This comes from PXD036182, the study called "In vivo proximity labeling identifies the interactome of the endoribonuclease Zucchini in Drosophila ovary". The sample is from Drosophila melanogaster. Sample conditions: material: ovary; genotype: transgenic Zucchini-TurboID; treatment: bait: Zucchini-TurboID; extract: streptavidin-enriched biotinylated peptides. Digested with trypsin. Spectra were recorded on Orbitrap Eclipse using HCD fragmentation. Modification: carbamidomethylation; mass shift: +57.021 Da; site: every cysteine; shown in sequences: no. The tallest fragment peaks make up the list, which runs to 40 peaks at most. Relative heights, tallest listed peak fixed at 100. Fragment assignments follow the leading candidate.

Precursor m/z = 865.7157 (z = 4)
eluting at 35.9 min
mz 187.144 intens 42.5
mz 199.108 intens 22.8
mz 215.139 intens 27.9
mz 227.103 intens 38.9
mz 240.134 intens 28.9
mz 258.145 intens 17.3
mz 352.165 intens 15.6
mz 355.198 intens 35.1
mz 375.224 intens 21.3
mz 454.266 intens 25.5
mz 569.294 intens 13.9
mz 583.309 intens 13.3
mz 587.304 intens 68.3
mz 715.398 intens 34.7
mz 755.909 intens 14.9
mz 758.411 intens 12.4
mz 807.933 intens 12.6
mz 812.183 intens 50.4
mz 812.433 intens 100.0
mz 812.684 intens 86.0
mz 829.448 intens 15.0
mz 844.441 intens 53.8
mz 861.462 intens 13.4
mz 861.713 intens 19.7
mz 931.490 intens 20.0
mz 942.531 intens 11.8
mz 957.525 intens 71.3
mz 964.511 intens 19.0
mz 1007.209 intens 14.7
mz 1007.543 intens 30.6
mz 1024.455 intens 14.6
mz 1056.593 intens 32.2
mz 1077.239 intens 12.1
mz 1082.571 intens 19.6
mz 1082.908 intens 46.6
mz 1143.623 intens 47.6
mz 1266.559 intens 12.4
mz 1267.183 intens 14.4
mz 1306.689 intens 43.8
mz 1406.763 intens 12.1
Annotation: y3 +VEK 375.224 | y5 +PD 587.304 | y6 +K 715.398 | y7 +E 844.441 | y8 +L 957.525 | y9 +V 1056.593 | y10 +S 1143.623 | y11 +Y 1306.689 | y24(3+) 931.490 | y25(3+) +V 964.511 | y26(3+) +K 1007.209 | y28(3+) +PE 1082.571 | y28(4+) 812.183 | b2 +LT 215.139 | y2-H2O 258.145 | y5-H2O 569.294 | a2 187.144 | precursor-NH3(4+) 861.462 | int(TP) 199.108 | int(PE) 227.103 | int(PEK) 355.198 | int(PEKV) 454.266 | int(PEKVE) 583.309 | y28(4+) M+1 812.433 | y28(4+) M+2 812.684 | precursor-NH3(4+) M+1 861.713 | y26(3+) M+1 1007.543 | y28(3+) M+1 1082.908
Candidate: LTPEKVEMATLQRVDNKTVYSVLEKPDVEK [high]
Modified residues: none
Chemical formula: C152H255N39O50S
Theoretical neutral mass: 3458.8331 Da
Mass error: +0.2 ppm
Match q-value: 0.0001
Protein: Proteasome subunit alpha type-4 (Prosalpha3, P18053)
Species: Drosophila melanogaster
Precursor neutral mass: 3458.834 Da